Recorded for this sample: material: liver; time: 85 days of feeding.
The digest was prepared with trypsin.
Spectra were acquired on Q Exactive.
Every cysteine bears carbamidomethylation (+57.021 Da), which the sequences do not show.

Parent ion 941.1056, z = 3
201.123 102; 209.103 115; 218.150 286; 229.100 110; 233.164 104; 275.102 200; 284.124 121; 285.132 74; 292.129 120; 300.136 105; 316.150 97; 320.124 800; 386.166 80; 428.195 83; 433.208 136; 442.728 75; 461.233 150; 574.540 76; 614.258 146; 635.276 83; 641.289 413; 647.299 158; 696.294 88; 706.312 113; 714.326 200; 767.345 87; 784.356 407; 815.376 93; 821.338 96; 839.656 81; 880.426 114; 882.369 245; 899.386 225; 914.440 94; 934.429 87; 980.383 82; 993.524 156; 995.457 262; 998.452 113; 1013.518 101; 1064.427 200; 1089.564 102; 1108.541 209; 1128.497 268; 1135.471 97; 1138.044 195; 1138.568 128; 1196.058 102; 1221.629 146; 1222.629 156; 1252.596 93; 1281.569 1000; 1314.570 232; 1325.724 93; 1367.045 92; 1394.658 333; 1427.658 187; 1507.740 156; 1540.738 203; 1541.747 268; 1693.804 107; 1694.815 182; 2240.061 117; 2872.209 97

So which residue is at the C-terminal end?
Lysine, K.

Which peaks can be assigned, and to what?
1281.569 (y12) | 320.124 (b3) | 641.289 (y12++) | 784.356 (y7) | 1394.658 (y13) | 218.150 (y2) | 1541.747 (b14 iso1) | 1128.497 (b11) | 1314.570 (b12) | 899.386 (y8) | 1540.738 (b14) | 714.326 (b13++) | 1427.658 (b13) | 1694.815 (b16) | 647.299 (y6) | 1507.740 (y14) | 461.233 (y4) | 433.208 (b4) | 284.124 (PGE internal) | 292.129 (a3) | 209.103 (AH internal) | 998.452 (y9) | 1693.804 (y15) | 201.123 (y2-NH3) | 316.150 (SEV internal) | 821.338 (b8) | 635.276 (PGEVDH internal)

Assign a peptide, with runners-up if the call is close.
DGFLDGSEVAHWILPGEVDHADNEAK - 99%

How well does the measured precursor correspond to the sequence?
The computed m/z is 941.1070; the error is therefore -1.5 ppm.

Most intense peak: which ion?
At m/z 1281.569 the ion is y12, which denotes the last 12 residues (PGEVDHADNEAK), charge 1+.